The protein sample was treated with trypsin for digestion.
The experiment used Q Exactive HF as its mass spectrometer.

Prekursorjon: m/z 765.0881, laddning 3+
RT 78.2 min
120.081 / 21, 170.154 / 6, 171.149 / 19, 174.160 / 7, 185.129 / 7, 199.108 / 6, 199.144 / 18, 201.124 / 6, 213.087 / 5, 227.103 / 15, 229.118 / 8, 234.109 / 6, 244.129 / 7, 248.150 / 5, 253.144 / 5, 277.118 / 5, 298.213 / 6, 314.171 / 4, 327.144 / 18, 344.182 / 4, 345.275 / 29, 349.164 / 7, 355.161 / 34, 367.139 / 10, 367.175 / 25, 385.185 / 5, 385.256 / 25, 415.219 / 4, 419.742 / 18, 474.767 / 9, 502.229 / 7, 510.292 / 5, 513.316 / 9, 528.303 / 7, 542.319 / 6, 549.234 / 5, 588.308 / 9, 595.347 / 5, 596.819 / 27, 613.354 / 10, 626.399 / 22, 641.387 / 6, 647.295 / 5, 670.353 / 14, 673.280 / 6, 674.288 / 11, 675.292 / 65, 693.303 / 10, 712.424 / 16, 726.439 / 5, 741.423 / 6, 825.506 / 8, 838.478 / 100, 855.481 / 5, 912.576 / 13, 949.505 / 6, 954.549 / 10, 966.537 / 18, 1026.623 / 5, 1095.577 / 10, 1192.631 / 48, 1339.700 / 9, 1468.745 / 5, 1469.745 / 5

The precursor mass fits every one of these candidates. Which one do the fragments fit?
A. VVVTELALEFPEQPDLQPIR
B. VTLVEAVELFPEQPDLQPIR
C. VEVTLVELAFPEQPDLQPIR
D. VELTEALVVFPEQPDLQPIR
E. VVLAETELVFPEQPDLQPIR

The peptide is VVVTELALEFPEQPDLQPIR (A). b and y ions with a match: 20 for A, 17 for B, 16 for C, 15 for D and 16 for E.

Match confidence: 0.99
Peak labels: {"Imm-F": 120.081, "a2+": 171.149, "int LA": 185.129, "int PE-CO": 199.108, "b2+": 199.144, "int VT": 201.124, "int PD": 213.087, "int PE": 227.103, "int DL": 229.118, "int EF": 277.118, "b3+": 298.213, "int ELA": 314.171, "int TEL": 344.182, "int PEQ": 355.161, "y3+": 385.256, "int TELA": 415.219, "y7++": 419.742, "y8-H2O++": 474.767, "int FPEQ": 502.229, "b5-H2O+": 510.292, "y4+": 513.316, "b5+": 528.303, "y10-NH3++": 588.308, "y10++": 596.819, "y5+": 626.399, "b6+": 641.387, "y11++": 670.353, "b7+": 712.424, "y6+": 741.423, "b8+": 825.506, "y7+": 838.478, "y8-NH3+": 949.505, "b9+": 954.549, "y8+": 966.537, "y9+": 1095.577, "y10+": 1192.631, "y11+": 1339.700, "y12+": 1468.745, "y12+ M+1": 1469.745}